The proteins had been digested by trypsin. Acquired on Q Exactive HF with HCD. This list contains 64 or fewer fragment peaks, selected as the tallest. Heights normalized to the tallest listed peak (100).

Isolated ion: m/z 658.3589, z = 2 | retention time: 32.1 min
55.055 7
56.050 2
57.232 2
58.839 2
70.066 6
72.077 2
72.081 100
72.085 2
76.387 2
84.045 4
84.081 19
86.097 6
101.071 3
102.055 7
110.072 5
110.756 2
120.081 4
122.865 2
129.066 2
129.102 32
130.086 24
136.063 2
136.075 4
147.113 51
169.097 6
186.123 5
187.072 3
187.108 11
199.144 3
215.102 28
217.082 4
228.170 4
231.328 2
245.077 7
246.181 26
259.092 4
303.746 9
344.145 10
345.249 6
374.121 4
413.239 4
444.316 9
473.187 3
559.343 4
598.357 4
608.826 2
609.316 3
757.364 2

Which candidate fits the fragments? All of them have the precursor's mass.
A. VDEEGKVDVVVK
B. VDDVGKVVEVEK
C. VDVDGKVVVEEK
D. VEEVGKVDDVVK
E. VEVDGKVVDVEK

A
Match counts for b and y ions: 10 for A, 3 for B, 3 for C, 4 for D and 2 for E.

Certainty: 0.99
Interpreted peaks:
147.11 → y1 +K
246.18 → y2 +V
345.25 → y3 +V
444.32 → y4 +V
559.34 → y5 +D
608.83 → y11++
215.10 → b2 +VD
344.15 → b3 +E
473.19 → b4 +E
757.36 → b7 +GKV
129.10 → y1-H2O
130.09 → y1-NH3
228.17 → y2-H2O
187.11 → a2
186.12 → GK internal
187.07 → EG internal
199.14 → VV internal
217.08 → DE-CO internal
245.08 → DE internal
259.09 → EE internal
374.12 → DEE internal
413.24 → VDVV internal
72.08 → Imm-V
84.05 → Imm-E-H2O
84.08 → Imm-K-NH3
102.06 → Imm-E